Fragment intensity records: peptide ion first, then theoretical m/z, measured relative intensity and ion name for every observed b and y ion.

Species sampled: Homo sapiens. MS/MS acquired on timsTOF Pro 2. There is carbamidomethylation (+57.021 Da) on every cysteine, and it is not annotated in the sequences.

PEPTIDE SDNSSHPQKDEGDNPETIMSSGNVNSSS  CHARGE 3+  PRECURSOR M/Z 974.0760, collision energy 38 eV
- 394.16 <42%> "y4"
- 751.32 <61%> "y8"
- 838.35 <100%> "y9"
- 853.34 <46%> "b8"
- 919.87 <7%> "b17 2+"
- 969.39 <49%> "y10"
- 1041.94 <34%> "b19 2+"
- 1128.97 <37%> "b21 2+"
- 1214.50 <63%> "b23 2+"
- 1215.53 <34%> "y23 2+"
- 1321.06 <36%> "b25 2+"

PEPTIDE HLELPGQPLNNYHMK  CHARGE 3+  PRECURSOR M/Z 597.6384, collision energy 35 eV
- 324.18 <65%> "b6 2+"
- 380.19 <63%> "b3"
- 403.68 <57%> "y6 2+"
- 415.21 <41%> "y3"
- 493.28 <42%> "b4"
- 508.75 <67%> "y8 2+"
- 572.78 <65%> "y9 2+"
- 607.32 <44%> "b11 2+"
- 647.35 <79%> "b6"
- 692.32 <43%> "y5"
- 775.41 <63%> "b7"
- 806.36 <55%> "y6"
- 919.45 <100%> "y7"
- 1016.50 <62%> "y8"
- 1201.58 <60%> "y10"
- 1298.63 <53%> "y11"

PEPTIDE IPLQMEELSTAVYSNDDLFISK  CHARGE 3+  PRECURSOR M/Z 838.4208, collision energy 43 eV
- 347.23 <52%> "y3"
- 494.30 <23%> "y4"
- 601.29 <44%> "y10 2+"
- 607.38 <55%> "y5"
- 712.37 <75%> "b6"
- 722.41 <24%> "y6"
- 837.44 <47%> "y7"
- 841.41 <38%> "b7"
- 951.48 <68%> "y8"
- 954.50 <35%> "b8"
- 1038.51 <34%> "y9"
- 1041.53 <52%> "b9"
- 1142.58 <100%> "b10"
- 1201.57 <37%> "y10"
- 1213.61 <42%> "b11"
- 1300.64 <31%> "y11"
- 1312.68 <33%> "b12"
- 1371.68 <29%> "y12"